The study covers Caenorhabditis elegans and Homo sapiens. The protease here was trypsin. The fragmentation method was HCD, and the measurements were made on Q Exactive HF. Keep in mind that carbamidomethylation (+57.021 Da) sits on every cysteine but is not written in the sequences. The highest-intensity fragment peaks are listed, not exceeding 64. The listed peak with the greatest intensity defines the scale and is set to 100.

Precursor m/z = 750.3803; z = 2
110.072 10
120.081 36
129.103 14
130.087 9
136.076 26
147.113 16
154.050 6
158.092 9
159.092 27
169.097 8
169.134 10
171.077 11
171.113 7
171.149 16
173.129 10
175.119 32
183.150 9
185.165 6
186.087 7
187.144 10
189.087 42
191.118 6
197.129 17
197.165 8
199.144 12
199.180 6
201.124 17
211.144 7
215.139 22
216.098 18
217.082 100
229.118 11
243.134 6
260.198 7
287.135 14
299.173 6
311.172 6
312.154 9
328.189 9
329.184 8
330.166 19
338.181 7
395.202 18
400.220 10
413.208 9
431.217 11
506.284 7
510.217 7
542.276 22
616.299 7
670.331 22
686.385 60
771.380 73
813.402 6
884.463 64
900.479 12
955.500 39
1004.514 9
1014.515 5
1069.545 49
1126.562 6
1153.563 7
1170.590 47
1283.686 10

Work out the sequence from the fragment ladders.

Given a precursor m/z of 750.3803 and a charge of 2+, the neutral mass equals 1498.746 Da.

y series (read from the C-terminus; start 19.018, water plus a proton):
y1 175.119: +156.101 = R
y2 338.181: +163.062 = Y
y3 395.202: +57.021 = G
y4 542.276: +147.074 = F
y5 670.331: +128.055 = Q
y6 771.380: +101.049 = T
y7 884.463: +113.083 = L/I
y8 955.500: +71.037 = A
y9 1069.545: +114.045 = N
y10 1170.590: +101.045 = T
y11 1283.686: +113.096 = L/I
The last y ion falls 216.07 short of MH+, which corresponds to tentatively D + T, or E + S, order unknown

b series from the N-terminal end, starting value H+ (1.007):
b2 217.082: +216.075 = tentatively D + T, or E + S, order unknown
b3 330.166: +113.084 = L/I
b4 431.217: +101.051 = T
b6 616.299: +185.082 = tentatively A + N, or G + Q, order unknown

So far the sequence reads [216.075 Da]LTNALTQFGYR, with masses in place of the unread parts. L stands for leucine or isoleucine, which have the same mass.

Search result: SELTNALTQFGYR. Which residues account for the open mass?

216.075: SE, 216.075 by calculation
Peptide mass: 1498.742 Da (calculated).

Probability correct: 0.99
Identified fragments: 120.081 (immonium F); 136.076 (immonium Y); 158.092 (y1-17); 175.119 (y1); 186.087 (int NA); 187.144 (int LT-28); 189.087 (a2); 197.129 (int LT-18); 215.139 (int LT); 216.098 (int TN); 217.082 (b2); 243.134 (int EL); 287.135 (int TNA); 299.173 (int NAL); 311.172 (int LTN-18); 312.154 (b3-18); 329.184 (int LTN); 330.166 (b3); 338.181 (y2); 395.202 (y3); 400.220 (int LTNA); 413.208 (b4-18); 431.217 (b4); 542.276 (y4); 616.299 (b6); 670.331 (y5); 771.380 (y6); 813.402 (b8-17); 884.463 (y7); 955.500 (y8); 1069.545 (y9); 1153.563 (y10-17); 1170.590 (y10); 1283.686 (y11)